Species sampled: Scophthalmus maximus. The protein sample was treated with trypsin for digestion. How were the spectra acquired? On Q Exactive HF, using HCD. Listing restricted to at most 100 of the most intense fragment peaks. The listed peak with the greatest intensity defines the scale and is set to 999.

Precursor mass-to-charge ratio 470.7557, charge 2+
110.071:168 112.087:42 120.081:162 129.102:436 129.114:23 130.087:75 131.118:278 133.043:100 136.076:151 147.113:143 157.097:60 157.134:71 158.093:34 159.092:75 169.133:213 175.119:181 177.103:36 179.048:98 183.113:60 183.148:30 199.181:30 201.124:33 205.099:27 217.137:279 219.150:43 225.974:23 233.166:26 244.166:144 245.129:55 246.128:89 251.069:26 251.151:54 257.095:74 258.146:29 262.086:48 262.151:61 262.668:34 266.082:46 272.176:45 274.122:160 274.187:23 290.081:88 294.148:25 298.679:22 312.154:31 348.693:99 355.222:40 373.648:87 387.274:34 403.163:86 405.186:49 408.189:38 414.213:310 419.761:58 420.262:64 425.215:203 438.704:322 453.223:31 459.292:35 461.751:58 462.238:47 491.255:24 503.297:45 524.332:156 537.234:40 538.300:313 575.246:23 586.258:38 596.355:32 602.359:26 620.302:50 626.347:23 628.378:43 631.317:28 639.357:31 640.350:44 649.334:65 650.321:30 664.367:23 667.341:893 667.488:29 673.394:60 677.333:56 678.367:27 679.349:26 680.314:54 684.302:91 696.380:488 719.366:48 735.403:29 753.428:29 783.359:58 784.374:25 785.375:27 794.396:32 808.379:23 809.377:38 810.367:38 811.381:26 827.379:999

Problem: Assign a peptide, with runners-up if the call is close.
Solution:
* IMGDHLVR [firm]

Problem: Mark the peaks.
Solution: 696.380 [y6]; 414.213 [y7++]; 217.137 [a2]; 175.119 [y1]; 110.071 [immonium H]; 524.332 [y4]; 348.693 [y6++]; 461.751 [precursor-H2O++]; 245.129 [b2]; 462.238 [precursor-NH3++]; 112.087 [immonium R-NH3]; 262.668 [y4++]; 158.093 [y1-NH3]; 387.274 [y3]; 639.357 [y5]; 678.367 [y6-H2O]; 679.349 [y6-NH3]; 274.187 [y2]; 129.114 [immonium R]
Probably co-isolated: IC[Carbamidomethyl]EIYSR/2 at m/z 470.73, with 262.151 [y2]; 274.122 [b2]; 403.163 [b3]; 425.215 [y3]; 538.300 [y4]; 667.341 [y5]